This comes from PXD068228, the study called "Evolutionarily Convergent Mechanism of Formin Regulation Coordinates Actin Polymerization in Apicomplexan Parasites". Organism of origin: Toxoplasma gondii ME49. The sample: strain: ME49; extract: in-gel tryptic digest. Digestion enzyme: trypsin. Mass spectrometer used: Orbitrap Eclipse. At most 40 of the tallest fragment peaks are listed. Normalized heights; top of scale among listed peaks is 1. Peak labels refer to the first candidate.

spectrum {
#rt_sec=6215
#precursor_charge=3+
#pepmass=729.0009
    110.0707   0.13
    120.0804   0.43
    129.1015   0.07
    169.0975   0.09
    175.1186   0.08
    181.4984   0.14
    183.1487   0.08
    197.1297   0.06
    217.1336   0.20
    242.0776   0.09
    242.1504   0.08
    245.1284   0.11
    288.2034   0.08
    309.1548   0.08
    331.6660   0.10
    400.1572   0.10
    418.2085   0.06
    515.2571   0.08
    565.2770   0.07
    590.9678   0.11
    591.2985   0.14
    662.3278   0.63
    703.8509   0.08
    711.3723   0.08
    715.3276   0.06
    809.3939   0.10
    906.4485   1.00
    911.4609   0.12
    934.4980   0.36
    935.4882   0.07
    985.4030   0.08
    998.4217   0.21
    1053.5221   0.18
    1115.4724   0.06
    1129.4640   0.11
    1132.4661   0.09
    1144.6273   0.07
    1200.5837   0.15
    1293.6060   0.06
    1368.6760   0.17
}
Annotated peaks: 120.08 (imm(F)) | 169.10 (int PA) | 175.12 (y1) | 217.13 (int FP-CO) | 242.08 (b3-H2O) | 245.13 (int FP) | 331.67 (y6 2+) | 418.21 (y4) | 565.28 (y5) | 662.33 (y6) | 809.39 (y7) | 906.45 (y8) | 985.40 (b11) | 1053.52 (y9) | 1132.47 (b12) | 1200.58 (y10) | 1368.68 (y12)
Proposed peptide: GSDASPAAC(cam)PAFFPFPFEGGR (90%)
Modifications: carbamidomethylation on C9; Backbone bonds with an ion: 9 of 20; Species: Toxoplasma gondii; Measured neutral mass: 2183.981 Da; Residues the ladder does not order: G1-C9, P10-A11, E18-G20